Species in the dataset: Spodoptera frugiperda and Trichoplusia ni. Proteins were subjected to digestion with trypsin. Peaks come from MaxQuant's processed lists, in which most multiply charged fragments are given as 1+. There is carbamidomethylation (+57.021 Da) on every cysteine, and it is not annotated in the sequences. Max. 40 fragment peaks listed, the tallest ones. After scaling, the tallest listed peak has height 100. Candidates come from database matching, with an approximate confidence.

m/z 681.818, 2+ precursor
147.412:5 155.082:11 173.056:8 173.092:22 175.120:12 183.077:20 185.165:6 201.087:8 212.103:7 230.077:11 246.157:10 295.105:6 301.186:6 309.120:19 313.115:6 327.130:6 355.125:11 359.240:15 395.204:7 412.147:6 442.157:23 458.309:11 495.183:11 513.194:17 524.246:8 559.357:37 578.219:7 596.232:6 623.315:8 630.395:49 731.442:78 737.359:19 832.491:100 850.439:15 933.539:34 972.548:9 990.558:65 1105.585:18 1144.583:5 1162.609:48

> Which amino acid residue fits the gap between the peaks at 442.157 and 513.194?
A difference of 71.037 is observed; it matches alanine (A), residue mass 71.037.

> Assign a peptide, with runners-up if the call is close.
[Gln->pyro-Glu]-QSQDALNVEYGR
Estimated probability: 0.99

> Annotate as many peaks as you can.
442.157 = b4, 737.359 = y6, 309.120 = b3-H2O, 513.194 = b5, 850.439 = y7, 175.120 = y1, 495.183 = b5-H2O, 524.246 = y4, 623.315 = y5, 395.204 = y3, 327.130 = b3

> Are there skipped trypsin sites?
There are none.

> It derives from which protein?
Uncharacterized protein LOC113500331 (LOC113500331, A0A7E5W884, Trichoplusia ni), residues 494 to 505.